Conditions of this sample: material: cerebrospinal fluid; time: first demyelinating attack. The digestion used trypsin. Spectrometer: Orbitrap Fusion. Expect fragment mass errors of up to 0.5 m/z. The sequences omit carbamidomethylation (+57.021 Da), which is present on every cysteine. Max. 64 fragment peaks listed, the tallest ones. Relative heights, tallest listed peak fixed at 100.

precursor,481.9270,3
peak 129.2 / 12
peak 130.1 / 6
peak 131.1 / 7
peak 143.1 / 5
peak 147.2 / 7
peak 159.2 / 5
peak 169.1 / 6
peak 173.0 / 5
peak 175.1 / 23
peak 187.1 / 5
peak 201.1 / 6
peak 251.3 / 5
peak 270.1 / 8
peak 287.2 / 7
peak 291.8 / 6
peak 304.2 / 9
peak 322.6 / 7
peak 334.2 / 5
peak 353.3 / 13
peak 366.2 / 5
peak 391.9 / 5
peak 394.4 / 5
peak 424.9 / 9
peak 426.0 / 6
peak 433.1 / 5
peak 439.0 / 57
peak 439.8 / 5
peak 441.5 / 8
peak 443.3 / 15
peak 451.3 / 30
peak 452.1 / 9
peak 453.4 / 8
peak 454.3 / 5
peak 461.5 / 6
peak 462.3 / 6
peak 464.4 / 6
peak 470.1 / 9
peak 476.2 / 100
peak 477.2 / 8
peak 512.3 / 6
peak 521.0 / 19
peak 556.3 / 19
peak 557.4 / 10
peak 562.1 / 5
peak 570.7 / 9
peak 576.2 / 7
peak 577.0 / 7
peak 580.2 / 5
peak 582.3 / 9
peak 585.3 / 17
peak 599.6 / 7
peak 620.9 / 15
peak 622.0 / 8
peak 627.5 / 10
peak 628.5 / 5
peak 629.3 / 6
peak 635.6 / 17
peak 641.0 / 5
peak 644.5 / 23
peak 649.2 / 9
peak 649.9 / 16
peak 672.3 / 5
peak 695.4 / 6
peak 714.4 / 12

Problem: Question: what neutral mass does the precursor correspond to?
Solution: Using (m/z − 1.00728) × 3, the mass is 1442.759 Da.

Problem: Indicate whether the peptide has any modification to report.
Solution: None to report.

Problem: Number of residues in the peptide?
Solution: A total of 13 residues.

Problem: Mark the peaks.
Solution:
- y1 +R, 175.1
- y2 +E, 304.2
- y5 +AIR, 644.5
- y8^2 +GLS, 451.3
- y12^3, 439.0
- b2 +EG, 187.1
- b11^2, 570.7
- b12^2 +E, 635.6
- y3-NH3, 443.3
- y4-NH3, 556.3
- b2-H2O, 169.1
- b6-H2O, 582.3
- a2, 159.2
- prec-H2O^3, 476.2

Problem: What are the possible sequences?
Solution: EGAERGLSAIRER
Conf.: high
Next best: -

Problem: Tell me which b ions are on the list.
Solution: b2, b11 and b12.